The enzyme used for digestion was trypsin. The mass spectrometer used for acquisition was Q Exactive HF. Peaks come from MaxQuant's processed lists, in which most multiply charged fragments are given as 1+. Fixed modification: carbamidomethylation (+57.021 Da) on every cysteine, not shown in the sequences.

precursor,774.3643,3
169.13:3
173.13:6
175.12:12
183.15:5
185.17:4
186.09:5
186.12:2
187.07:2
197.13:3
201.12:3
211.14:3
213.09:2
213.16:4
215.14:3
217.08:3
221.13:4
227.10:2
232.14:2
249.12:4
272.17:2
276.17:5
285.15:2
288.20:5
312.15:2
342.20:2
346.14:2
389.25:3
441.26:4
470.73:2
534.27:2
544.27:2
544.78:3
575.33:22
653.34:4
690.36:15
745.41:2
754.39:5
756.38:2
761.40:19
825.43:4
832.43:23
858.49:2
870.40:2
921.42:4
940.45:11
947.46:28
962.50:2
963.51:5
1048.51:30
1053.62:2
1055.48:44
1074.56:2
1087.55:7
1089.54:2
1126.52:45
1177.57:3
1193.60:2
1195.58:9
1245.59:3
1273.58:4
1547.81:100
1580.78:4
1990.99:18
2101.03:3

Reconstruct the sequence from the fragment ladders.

With m/z 774.3643 and charge 3+, the precursor has a neutral mass of 2320.071 Da.

y series, read from the C-terminus, starting from water plus a proton (19.018):
y1 175.12: +156.10 = R
y2 276.17: +101.05 = T
y3 389.25: +113.08 = L/I
y4 575.33: +186.08 = W
y5 690.36: +115.03 = D
y6 761.40: +71.04 = A
y7 832.43: +71.03 = A
y8 947.46: +115.03 = D
y9 1048.51: +101.05 = T
y10 1195.58: +147.07 = F
Last y -> MH+ (whole peptide): 1125.50 = a gap that this step does not resolve

Starting from a proton (1.007), the b series reads from the N-terminus:
b2 186.09: +185.08 = possibly A + N, or G + Q (order not shown)
b3 285.15: +99.06 = V
b4 441.26: +156.11 = R
b6 653.34: +212.08 = possibly D + P (order not shown)
b7 754.39: +101.05 = T
b8 825.43: +71.04 = A
b9 940.45: +115.02 = D
b10 1055.48: +115.03 = D
b11 1126.52: +71.04 = A
b12 1273.58: +147.06 = F

Combined: [185.08]VR[212.08]TADDAFTDAADWLTR. These steps give only the mass of each gap. L = Leu or Ile.

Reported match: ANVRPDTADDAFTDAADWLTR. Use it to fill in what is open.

AN weighs 185.080, for the gap of 185.08.
PD weighs 212.080, for the gap of 212.08.
Calculated mass 2320.072 Da; observed 2320.071 Da.

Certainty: 0.99
Fragment ions: 175.12 -> y1; 186.09 -> b2; 186.12 -> y3-H2O²⁺; 187.07 -> int AD; 197.13 -> int LT-H2O; 213.09 -> int PD; 215.14 -> int LT; 217.08 -> int DT; 221.13 -> b4²⁺; 249.12 -> int FT; 276.17 -> y2; 285.15 -> b3; 389.25 -> y3; 441.26 -> b4; 470.73 -> b9²⁺; 575.33 -> y4; 653.34 -> b6; 690.36 -> y5; 754.39 -> b7; 761.40 -> y6; 825.43 -> b8; 832.43 -> y7; 940.45 -> b9; 947.46 -> y8; 1048.51 -> y9; 1055.48 -> b10; 1126.52 -> b11; 1177.57 -> y10-H2O; 1195.58 -> y10; 1245.59 -> a12; 1273.58 -> b12